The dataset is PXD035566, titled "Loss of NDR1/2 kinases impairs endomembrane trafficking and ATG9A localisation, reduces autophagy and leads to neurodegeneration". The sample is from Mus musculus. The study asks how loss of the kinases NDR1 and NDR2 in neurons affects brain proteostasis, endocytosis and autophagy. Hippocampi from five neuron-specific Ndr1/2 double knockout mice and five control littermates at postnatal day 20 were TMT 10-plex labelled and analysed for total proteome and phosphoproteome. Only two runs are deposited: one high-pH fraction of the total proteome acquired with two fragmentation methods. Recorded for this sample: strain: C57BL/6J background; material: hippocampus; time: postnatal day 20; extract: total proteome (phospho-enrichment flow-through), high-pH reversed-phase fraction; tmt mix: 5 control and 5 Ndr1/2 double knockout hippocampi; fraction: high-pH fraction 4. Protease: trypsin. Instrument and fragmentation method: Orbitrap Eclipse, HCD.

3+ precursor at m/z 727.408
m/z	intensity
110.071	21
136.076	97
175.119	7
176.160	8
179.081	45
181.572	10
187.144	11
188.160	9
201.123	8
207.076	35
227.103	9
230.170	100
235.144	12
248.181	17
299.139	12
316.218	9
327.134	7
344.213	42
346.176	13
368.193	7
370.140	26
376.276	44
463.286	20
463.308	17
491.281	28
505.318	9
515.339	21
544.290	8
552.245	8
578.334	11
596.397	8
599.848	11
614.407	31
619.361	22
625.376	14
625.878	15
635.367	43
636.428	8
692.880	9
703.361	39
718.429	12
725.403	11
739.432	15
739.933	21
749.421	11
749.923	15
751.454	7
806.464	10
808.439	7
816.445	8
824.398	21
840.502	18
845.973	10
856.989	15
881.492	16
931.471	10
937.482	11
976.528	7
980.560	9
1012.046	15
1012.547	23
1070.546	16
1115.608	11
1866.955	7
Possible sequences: {"(tmt)-NFPDLDRIVYVNEK(tmt)": "99%"}
PTMs: a TMT 6/10/11-plex tag on the N-terminus and a TMT 6/10/11-plex tag on K14; Elemental formula: C94[13C]8H160N22[15N]2O28; Matched intensity: 47%; Bond coverage: 12 of 13; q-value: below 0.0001; Observed mass: 2179.202 Da
Fragment annotation:
110.071	21	unassigned
136.076	97	imm(Y)
175.119	7	unassigned
176.160	8	unassigned
179.081	45	unassigned
181.572	10	unassigned
187.144	11	unassigned
188.160	9	unassigned
201.123	8	unassigned
207.076	35	unassigned
227.103	9	unassigned
230.170	100	intact tag
235.144	12	unassigned
248.181	17	unassigned
299.139	12	unassigned
316.218	9	a1
327.134	7	unassigned
344.213	42	b1
346.176	13	unassigned
368.193	7	unassigned
370.140	26	unassigned
376.276	44	y1
463.286	20	a2
463.308	17	unassigned
491.281	28	b2
505.318	9	y2
515.339	21	unassigned
544.290	8	b7²⁺
552.245	8	unassigned
578.334	11	unassigned
596.397	8	unassigned
599.848	11	unassigned
614.407	31	unassigned
619.361	22	y3
625.376	14	y8²⁺
625.878	15	y8²⁺ M+1
635.367	43	unassigned
636.428	8	unassigned
692.880	9	unassigned
703.361	39	b4
718.429	12	y4
725.403	11	unassigned
739.432	15	y10²⁺
739.933	21	y10²⁺ M+1
749.421	11	unassigned
749.923	15	unassigned
751.454	7	unassigned
806.464	10	unassigned
808.439	7	unassigned
816.445	8	b5
824.398	21	unassigned
840.502	18	unassigned
845.973	10	unassigned
856.989	15	unassigned
881.492	16	y5
931.471	10	b6
937.482	11	unassigned
976.528	7	unassigned
980.560	9	y6
1012.046	15	unassigned
1012.547	23	unassigned
1070.546	16	b7-NH3
1115.608	11	unassigned
1866.955	7	unassigned